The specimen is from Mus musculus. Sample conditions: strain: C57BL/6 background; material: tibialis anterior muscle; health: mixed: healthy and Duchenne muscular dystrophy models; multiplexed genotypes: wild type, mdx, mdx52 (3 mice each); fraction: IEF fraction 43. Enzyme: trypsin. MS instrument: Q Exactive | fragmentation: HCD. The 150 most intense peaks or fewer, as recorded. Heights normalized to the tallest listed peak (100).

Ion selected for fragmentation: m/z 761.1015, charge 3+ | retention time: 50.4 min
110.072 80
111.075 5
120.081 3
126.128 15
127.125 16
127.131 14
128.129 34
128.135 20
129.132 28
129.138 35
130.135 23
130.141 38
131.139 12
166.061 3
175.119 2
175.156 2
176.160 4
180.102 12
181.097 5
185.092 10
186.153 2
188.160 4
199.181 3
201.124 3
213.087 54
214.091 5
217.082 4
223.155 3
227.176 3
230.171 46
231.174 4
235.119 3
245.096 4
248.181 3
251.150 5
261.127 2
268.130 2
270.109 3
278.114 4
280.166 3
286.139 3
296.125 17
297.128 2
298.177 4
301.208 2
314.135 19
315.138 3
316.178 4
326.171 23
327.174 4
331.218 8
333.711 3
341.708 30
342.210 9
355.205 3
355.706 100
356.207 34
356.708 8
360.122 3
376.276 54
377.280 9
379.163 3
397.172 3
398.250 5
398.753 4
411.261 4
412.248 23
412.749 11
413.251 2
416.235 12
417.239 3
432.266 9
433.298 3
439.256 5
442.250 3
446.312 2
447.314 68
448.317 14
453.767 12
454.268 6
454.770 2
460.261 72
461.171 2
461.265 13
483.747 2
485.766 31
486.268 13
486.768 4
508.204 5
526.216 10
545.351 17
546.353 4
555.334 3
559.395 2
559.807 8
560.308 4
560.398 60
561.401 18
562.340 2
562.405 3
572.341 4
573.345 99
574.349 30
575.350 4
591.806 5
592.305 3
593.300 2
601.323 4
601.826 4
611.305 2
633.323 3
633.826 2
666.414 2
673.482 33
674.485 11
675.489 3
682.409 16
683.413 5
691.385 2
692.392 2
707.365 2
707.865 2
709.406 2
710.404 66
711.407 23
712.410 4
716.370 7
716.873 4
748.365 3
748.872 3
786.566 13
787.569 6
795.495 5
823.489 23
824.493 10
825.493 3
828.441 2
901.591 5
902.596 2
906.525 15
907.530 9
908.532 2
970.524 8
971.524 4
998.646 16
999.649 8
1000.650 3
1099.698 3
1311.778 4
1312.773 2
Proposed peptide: [TMT6plex]-TQ[Deamidated]IHIM[Oxidation]PDTPDIILAK[TMT6plex]
Reliability: very strong, 99%
Error: +1.0 ppm
Share of listed intensity explained: 87%
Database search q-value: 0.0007
Source protein: Nebulin (Neb, A0A571BF58)
Species: Mus musculus
Measured neutral mass: 2280.283 Da
Assigned peaks: 376.276 [y1], 447.314 [y2], 560.398 [y3], 673.482 [y4], 786.566 [y5], 901.591 [y6], 998.646 [y7], 1099.698 [y8], 1311.778 [y10], 331.218 [b1], 460.261 [b2], 573.345 [b3], 710.404 [b4], 355.706 [b4++], 823.489 [b5], 412.248 [b5++], 970.524 [b6], 485.766 [b6++], 591.806 [b8++], 748.365 [b11++], 442.250 [b2-H2O], 555.334 [b3-H2O], 692.392 [b4-H2O], 906.525 [b6-CH4SO], 633.323 [b9-H2O++], 432.266 [a2], 545.351 [a3], 682.409 [a4], 795.495 [a5], 185.092 [int PD-CO], 199.181 [int II-CO], 213.087 [int PD], 217.082 [int DT], 223.155 [int IH-CO], 227.176 [int II], 245.096 [int M[Oxidation]P], 251.150 [int IH], 261.127 [int IM[Oxidation]], 296.125 [int PDT-H2O], 314.135 [int PDT], 326.171 [int PDI], 360.122 [int M[Oxidation]PD], 439.256 [int PDII], 461.171 [int M[Oxidation]PDT], 526.216 [int PDTPD], 110.072 [imm. H], 230.171 [intact tag], 126.128 [reporter], 127.125 [reporter], 127.131 [reporter], 128.129 [reporter], 128.135 [reporter], 129.132 [reporter], 129.138 [reporter], 130.135 [reporter], 130.141 [reporter], 131.139 [reporter], 111.075 [imm. H 13C], 214.091 [int PD 13C], 231.174 [intact tag 13C], 297.128 [int PDT-H2O 13C], 315.138 [int PDT 13C], 327.174 [int PDI 13C], 356.207 [b4++ 13C], 356.708 [b4++ 13C2], 377.280 [y1 13C], 412.749 [b5++ 13C], 413.251 [b5++ 13C2], 448.317 [y2 13C], 461.265 [b2 13C], 486.268 [b6++ 13C], 486.768 [b6++ 13C2], 546.353 [a3 13C], 561.401 [y3 13C], 562.405 [y3 13C2], 574.349 [b3 13C], 575.350 [b3 13C2], 592.305 [b8++ 13C], 633.826 [b9-H2O++ 13C], 674.485 [y4 13C], 675.489 [y4 13C2], 683.413 [a4 13C], 711.407 [b4 13C], 712.410 [b4 13C2], 748.872 [b11++ 13C], 787.569 [y5 13C], 824.493 [b5 13C], 825.493 [b5 13C2], 902.596 [y6 13C], 907.530 [b6-CH4SO 13C], 908.532 [b6-CH4SO 13C2], 971.524 [b6 13C], 999.649 [y7 13C], 1000.650 [y7 13C2], 1312.773 [y10 13C]